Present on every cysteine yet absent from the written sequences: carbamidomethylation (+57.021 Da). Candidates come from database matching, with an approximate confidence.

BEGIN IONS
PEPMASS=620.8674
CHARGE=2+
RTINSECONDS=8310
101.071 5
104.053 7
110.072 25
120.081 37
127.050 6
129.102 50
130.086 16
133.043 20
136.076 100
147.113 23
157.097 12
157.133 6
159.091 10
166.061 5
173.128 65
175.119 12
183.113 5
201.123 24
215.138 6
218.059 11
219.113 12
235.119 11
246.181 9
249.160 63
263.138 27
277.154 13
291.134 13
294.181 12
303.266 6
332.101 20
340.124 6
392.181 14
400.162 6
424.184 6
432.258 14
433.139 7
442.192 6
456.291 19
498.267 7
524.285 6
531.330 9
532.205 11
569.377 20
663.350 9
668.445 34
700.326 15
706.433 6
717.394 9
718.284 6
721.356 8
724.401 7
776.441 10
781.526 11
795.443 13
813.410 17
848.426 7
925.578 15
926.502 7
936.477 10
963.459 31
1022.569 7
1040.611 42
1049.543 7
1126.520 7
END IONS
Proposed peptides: {"SIDGSIVLPLAR": 0.99}
PTMs: none; Chemical formula: C55H97N15O17; Precursor mass error: +1.3 ppm; Explained intensity: 24%; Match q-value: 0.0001; From protein: Endoplasmic reticulum transmembrane helix translocase (ATP13A1, Q9HD20); Protein positions: 786-797; Measured neutral mass: 1239.720 Da; Order taken from the database: S1-I2, G4-S5, P9-A11
Assigned peaks: 173.128 = a2; 1040.611 = y10; 668.445 = y6; 201.123 = b2; 569.377 = y5; 456.291 = y4; 925.578 = y9; 175.119 = y1; 781.526 = y7; 442.192 = b5-H2O; 183.113 = b2-H2O
Another precursor seems to contribute: LYDMADVWVK/2 at m/z 620.31, with 147.113 = y1; 246.181 = y2; 277.154 = b2; 392.181 = b3; 432.258 = y3; 531.330 = y4; 717.394 = y6; 963.459 = y8; 1126.520 = y9

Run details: Sample species: Homo sapiens. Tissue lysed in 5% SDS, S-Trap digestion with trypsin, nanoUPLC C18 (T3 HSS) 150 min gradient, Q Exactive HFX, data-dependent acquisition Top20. Conditions of this sample: material: brain tissue; clinical group: idiopathic Parkinson's disease. The digest was prepared with trypsin. Which fragmentation method? HCD.